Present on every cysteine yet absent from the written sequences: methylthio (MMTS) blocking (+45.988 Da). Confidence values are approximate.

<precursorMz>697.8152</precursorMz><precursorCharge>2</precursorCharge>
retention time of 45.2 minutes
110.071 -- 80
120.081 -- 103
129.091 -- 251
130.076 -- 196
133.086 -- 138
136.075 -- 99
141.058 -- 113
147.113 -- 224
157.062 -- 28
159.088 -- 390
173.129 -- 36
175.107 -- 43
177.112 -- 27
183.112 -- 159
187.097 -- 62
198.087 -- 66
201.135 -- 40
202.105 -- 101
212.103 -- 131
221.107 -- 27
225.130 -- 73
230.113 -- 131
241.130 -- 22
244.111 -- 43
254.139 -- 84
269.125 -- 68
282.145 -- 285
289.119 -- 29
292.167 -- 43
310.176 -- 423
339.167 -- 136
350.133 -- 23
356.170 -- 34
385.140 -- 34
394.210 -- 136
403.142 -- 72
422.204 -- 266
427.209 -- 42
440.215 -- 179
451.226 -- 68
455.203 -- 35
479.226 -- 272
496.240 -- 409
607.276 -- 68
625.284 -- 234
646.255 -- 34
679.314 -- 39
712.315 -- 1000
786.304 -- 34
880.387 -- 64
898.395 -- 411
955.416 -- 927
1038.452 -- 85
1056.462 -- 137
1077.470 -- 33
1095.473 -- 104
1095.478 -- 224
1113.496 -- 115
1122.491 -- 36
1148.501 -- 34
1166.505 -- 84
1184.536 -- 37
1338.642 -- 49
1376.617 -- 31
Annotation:
147.113	y1 +K
310.176	y2 +Y
496.240	y4 +GE
625.284	y5 +E
712.315	y6 +S
898.395	y7 +W
955.416	y8 +G
1056.462	y9 +T
282.145	b3 +[Gln->pyro-Glu]-QVA
339.167	b4 +G
440.215	b5 +T
292.167	y2-H2O
607.276	y5-H2O
880.387	y7-H2O
1038.452	y9-H2O
1095.473	y10-H2O
1166.505	y11-H2O
422.204	b5-H2O
479.226	b6-H2O
183.112	a2
212.103	int. AGT-H2O
230.113	int. AGT
350.133	int. GEY
136.075	immonium Y
ID: [Gln->pyro-Glu]-QVAGTGWSEGEYK
Confidence in the match: almost certain
Other candidates: none
Modified residues: cyclisation to pyroglutamate on the N-terminus; Chemical formula: C62H87N15O22; Calculated mass: 1393.6150 Da; Observed mass: 1393.616 Da; Order not shown by the fragments: Q1-A3, G10-E11

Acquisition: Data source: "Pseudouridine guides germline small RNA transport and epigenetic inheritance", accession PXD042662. Organism: Arabidopsis thaliana. Recorded for this sample: extract: anti-GFP immunoprecipitation. Digest: trypsin. Instrument for these spectra: Orbitrap Exploris 480.